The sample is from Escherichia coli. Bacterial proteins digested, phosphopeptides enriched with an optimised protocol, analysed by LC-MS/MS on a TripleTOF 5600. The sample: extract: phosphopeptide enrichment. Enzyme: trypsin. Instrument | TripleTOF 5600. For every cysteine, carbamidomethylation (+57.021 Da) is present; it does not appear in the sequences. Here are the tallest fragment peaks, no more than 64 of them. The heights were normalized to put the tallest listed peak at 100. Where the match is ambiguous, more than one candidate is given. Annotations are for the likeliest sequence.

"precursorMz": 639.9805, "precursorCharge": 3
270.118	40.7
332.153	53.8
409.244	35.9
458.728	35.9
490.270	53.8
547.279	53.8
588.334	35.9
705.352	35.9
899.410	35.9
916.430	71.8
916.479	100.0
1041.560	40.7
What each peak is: 490.270 y4, 547.279 y5 +G, 705.352 y7 +SA, 916.430 y9 +PN, 458.728 y9^2, 899.410 y9-NH3
Best match: AIM(+15.99)ASDLGLNPNSAGSDIR
Estimated confidence: tentative, 60%
Lower-ranked matches: something else - tentative, 40%
Observed mass: 1916.920 Da